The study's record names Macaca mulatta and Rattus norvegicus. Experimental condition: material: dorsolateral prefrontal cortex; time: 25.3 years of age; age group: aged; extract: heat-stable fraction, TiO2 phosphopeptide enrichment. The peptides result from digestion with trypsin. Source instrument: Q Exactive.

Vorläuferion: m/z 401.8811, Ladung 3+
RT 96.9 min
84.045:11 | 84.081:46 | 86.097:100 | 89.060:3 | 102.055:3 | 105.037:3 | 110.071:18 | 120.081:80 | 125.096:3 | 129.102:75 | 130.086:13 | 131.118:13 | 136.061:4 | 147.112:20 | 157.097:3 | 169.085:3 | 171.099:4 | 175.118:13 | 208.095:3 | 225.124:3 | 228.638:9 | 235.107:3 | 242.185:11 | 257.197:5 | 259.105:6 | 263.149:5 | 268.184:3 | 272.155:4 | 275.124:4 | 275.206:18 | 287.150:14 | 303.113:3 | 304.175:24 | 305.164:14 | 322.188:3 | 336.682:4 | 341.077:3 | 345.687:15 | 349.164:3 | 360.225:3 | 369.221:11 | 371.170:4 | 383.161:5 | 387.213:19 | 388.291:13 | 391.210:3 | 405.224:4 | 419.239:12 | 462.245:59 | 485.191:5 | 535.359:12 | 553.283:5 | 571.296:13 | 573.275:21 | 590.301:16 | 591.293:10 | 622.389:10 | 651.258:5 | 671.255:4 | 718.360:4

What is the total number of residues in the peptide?
Length: 9 residues.

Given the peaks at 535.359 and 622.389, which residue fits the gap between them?
Gap: 87.030 | Match: serine (S) | Residue mass: 87.032

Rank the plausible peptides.
FRT(ph)PSFLKK [secure, 99%]

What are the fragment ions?
86.097  immonium L/I
120.081  immonium F
129.102  y1-18
84.081  immonium K-17
304.175  b2
147.112  y1
387.213  b3-98
275.206  y2
287.150  b2-17
388.291  y3
130.086  y1-17
571.296  b5-98
535.359  y4
242.185  internal LK
369.221  precursor-98^3
622.389  y5
651.258  b5-18
485.191  b3
257.197  y2-18
718.360  b6-98
360.225  y6^2
235.107  internal SF
268.184  y4^2

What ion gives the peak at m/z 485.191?
m/z 485.191, ion b3, the first 3 residues (FRT), charge 1+.

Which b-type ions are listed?
b2 and b3.

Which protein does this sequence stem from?
Alpha-adducin (Add1, Q63028, Rattus norvegicus), residues 720 to 728 (other genes whose proteins hold it: 6).

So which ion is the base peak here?
The ion observed at m/z 86.097 is immonium L/I. It represents the immonium ion of leucine or isoleucine.